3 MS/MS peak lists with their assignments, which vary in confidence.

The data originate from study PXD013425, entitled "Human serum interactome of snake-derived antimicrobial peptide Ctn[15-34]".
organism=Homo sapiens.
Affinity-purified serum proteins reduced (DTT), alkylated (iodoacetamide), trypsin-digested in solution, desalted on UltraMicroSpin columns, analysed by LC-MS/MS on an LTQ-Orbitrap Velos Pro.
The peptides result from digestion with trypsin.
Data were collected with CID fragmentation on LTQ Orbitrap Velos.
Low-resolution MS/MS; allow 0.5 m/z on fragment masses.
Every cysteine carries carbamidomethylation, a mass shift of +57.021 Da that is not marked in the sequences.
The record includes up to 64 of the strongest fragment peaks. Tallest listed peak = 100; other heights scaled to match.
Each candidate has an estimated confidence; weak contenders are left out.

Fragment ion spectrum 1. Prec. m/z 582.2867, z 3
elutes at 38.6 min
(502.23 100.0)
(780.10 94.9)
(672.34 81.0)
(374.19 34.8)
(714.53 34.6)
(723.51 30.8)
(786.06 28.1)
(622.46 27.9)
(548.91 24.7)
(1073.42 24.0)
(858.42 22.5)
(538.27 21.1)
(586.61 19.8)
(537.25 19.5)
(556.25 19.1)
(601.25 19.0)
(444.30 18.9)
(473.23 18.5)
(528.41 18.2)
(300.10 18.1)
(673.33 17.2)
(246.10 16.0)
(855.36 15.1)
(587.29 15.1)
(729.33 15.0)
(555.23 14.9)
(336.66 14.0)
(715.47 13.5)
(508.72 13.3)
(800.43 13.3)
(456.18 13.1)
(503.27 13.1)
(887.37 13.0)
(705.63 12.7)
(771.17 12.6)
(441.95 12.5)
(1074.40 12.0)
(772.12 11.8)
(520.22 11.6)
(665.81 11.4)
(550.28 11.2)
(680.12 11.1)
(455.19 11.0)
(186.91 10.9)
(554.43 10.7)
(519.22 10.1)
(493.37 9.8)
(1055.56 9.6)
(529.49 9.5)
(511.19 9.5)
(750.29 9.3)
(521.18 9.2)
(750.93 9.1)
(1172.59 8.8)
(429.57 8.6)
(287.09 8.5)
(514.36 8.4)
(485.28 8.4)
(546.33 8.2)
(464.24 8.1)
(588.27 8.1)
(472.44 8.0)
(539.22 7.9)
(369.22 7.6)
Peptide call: [Acetyl]-MEGAAAREARGTETPR
Certainty: 50%
Close rivals: something else 50%
Fragment assignments: y8+ (887.37); y8++ (444.30); y9++ (508.72); y10+ (1172.59); y10++ (587.29); b7+ (729.33); b8+ (858.42); b8++ (429.57); b15++ (786.06); b6-H2O+ (555.23); y4+ or b5+ (502.23); b12++ or y11++ (622.46)

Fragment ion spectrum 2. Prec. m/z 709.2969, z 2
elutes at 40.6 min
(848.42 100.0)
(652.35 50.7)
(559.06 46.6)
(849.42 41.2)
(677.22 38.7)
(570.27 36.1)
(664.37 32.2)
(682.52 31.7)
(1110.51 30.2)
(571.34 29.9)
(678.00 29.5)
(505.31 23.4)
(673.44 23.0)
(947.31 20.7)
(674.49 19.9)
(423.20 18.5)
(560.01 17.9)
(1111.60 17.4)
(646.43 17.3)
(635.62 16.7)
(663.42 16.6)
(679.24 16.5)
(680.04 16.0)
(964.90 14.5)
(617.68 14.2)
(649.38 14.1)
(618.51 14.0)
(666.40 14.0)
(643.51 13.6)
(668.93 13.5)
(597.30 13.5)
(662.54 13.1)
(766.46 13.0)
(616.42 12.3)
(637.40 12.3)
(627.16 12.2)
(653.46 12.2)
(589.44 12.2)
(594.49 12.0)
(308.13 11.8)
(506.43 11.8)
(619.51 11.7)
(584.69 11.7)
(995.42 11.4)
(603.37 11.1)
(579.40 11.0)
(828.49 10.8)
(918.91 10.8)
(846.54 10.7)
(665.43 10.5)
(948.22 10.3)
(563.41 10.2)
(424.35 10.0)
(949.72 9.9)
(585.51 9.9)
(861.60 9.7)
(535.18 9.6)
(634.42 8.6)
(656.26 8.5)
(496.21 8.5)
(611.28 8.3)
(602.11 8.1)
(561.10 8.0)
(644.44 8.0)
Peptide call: FCDM[Oxidation]PVFENSR
Certainty: 98%
Modifications: oxidation on M4
Intensity explained: 32%
Bonds covered: 5 of 10
Fragment assignments: y4+ (505.31); y5+ (652.35); y7+ (848.42); y8+ (995.42); y9+ (1110.51); b2+ (308.13); b3+ (423.20); b4+ (570.27); b6+ (766.46); y5+ M+1 (653.46); y7+ M+1 (849.42); y9+ M+1 (1111.60)

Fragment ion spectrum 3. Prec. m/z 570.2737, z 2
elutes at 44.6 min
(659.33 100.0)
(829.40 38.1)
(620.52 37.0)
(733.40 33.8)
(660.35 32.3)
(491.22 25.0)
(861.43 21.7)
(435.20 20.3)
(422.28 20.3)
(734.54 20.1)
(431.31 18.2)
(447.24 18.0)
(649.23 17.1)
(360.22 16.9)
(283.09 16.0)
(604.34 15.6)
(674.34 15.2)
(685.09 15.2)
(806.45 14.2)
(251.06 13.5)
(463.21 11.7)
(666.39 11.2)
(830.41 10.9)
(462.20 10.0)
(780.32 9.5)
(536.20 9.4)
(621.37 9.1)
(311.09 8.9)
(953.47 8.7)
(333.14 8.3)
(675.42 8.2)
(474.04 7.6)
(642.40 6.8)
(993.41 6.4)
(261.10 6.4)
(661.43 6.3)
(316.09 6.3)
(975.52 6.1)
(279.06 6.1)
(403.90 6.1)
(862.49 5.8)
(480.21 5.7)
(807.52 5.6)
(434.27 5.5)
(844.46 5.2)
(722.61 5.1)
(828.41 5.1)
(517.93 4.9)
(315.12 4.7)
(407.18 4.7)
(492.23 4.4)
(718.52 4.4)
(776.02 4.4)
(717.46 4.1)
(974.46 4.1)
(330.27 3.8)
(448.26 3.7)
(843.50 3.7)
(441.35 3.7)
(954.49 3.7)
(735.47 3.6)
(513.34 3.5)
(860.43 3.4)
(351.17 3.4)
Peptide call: DYQELMNVK
Certainty: 95%
Modifications: none
Intensity explained: 32%
Bonds covered: 6 of 8
Fragment assignments: y3+ (360.22); y4+ (491.22); y5+ (604.34); y6+ (733.40); y7+ (861.43); y7++ (431.31); b2+ (279.06); b3+ (407.18); b4+ (536.20); b5+ (649.23); b6+ (780.32); b8+ (993.41); y7-H2O+ (843.50); y7-NH3+ (844.46); b2-H2O+ (261.10); b8-H2O+ (975.52); a2+ (251.06); y4+ M+1 (492.23); y6+ M+1 (734.54); y7+ M+1 (862.49)